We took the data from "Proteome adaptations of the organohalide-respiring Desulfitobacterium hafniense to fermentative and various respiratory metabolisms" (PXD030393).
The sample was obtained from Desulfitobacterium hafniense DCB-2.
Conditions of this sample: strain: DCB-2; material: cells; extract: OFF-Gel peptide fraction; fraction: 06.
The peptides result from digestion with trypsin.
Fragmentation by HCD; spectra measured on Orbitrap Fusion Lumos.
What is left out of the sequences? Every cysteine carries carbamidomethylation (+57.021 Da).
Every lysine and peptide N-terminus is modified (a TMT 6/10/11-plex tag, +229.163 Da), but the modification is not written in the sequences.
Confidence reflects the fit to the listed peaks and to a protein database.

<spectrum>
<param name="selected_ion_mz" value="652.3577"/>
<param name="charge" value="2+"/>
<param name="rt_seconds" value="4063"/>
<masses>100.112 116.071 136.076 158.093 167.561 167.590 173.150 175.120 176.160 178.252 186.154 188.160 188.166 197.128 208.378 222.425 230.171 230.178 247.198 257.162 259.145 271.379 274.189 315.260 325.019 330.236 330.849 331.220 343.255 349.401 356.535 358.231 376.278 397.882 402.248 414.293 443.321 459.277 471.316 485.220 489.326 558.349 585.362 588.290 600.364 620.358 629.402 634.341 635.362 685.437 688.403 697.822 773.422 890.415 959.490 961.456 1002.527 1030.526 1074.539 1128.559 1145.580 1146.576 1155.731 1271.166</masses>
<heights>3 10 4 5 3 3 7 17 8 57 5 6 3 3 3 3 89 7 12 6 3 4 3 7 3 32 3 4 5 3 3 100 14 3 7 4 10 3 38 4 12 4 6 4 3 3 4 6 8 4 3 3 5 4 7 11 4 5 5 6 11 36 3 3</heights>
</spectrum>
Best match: LAGNMGEGAVR
Reliability: 0.99
Runners-up: none in contention
Chemical formula: C51[13C]4H95N16[15N]O17S
Theoretical neutral mass: 1302.6917 Da
Precursor error: +7.0 ppm
Bond coverage: 9 of 10
Source protein: Dinitrogenase iron-molybdenum cofactor biosynthesis protein (Dhaf_0222, B8G0M1)
Protein positions: 65-75
Organism: Desulfitobacterium hafniense
Peptide ends: one end was not made by the enzyme
Peak labels: 175.120 y1, 274.189 y2, 402.248 y4, 890.415 y9, 961.456 y10, 343.255 b1, 414.293 b2, 471.316 b3, 585.362 b4, 773.422 b6, 959.490 b8, 1030.526 b9, 158.093 y1-17, 257.162 y2-17, 315.260 a1, 443.321 a3, 1002.527 a9, 230.171 intact tag